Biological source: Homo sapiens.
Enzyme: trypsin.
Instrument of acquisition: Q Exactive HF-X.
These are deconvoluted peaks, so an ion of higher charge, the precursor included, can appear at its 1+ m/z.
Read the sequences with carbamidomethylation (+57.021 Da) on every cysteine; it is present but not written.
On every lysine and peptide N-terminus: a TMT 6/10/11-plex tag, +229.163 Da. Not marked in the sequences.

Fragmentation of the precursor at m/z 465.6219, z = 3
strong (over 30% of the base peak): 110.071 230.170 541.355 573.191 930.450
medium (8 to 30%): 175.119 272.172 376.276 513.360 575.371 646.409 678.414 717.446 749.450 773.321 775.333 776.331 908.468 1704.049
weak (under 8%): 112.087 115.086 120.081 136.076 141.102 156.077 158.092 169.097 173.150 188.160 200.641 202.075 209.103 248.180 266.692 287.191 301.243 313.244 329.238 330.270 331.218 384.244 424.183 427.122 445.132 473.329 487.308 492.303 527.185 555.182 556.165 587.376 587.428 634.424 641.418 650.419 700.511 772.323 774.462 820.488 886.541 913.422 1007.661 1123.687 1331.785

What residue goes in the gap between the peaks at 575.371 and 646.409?
Gap: 71.038 | Match: alanine (A) | Residue mass: 71.037

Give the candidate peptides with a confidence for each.
TPLHAAAQK (99%)

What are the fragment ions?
[(110.071, "immonium H"), (230.170, "intact tag"), (541.355, "b3"), (678.414, "b4"), (376.276, "y1"), (646.409, "y4"), (749.450, "b5"), (575.371, "y3"), (513.360, "a3"), (717.446, "y5"), (331.218, "b1"), (487.308, "y2-NH3"), (650.419, "a4"), (820.488, "b6")]

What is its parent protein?
Histone-lysine N-methyltransferase EHMT2 (EHMT2, Q96KQ7), residues 687 to 695.

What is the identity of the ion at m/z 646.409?
The peak at m/z 646.409 is the ion y4, which here means the last 4 residues (AAQK), charge 1+.

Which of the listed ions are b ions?
b1, b3, b4, b5 and b6.